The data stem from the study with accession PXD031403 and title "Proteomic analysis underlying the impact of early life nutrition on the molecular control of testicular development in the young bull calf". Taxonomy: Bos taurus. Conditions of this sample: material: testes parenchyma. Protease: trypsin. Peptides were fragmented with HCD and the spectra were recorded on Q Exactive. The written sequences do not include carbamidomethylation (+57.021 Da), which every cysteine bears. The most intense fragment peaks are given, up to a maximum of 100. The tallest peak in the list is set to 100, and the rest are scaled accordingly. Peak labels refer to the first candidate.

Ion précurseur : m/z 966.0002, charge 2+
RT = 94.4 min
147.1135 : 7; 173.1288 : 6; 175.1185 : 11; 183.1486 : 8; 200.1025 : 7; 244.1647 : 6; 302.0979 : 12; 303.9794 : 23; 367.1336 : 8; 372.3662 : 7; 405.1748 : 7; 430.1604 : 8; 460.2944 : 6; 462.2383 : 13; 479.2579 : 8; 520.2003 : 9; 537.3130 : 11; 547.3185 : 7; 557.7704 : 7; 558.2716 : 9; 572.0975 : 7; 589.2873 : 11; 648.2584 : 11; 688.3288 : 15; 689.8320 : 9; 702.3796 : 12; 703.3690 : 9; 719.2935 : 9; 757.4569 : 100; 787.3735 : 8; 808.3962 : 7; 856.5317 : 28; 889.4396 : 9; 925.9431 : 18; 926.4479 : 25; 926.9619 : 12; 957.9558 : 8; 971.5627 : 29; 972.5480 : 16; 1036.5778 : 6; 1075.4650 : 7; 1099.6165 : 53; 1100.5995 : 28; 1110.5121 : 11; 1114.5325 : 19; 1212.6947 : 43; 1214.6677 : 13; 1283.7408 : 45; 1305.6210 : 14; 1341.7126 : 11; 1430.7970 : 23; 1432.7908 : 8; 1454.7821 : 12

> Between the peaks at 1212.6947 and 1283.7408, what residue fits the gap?
The separation is 71.0461, consistent with alanine (A) at residue mass 71.0371.

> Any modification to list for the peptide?
No, none to report.

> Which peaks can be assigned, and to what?
175.1185 → y1 +R
460.2944 → y4 +SVV
547.3185 → y5 +S
757.4569 → y7 +PL
856.5317 → y8 +V
971.5627 → y9 +D
1099.6165 → y10 +Q
1212.6947 → y11 +L
1283.7408 → y12 +A
1430.7970 → y13 +F
200.1025 → b2 +AQ
430.1604 → b4 +DD
648.2584 → b6 +AF
719.2935 → b7 +A
1075.4650 → b10 +LQD
302.0979 → internal-DDA
405.1748 → internal-DAFA

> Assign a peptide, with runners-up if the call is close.
AQDDAFALQDVPLSSVVR, 99%

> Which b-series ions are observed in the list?
b2, b4, b6, b7 and b10.

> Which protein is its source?
Large ribosomal subunit protein uL11m (MRPL11, Q2YDI0), residues 125 to 142.

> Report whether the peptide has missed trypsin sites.
No, none.

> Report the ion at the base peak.
The ion observed at m/z 757.4569 is y7. It represents the last 7 residues (PLSSVVR), charge 1+.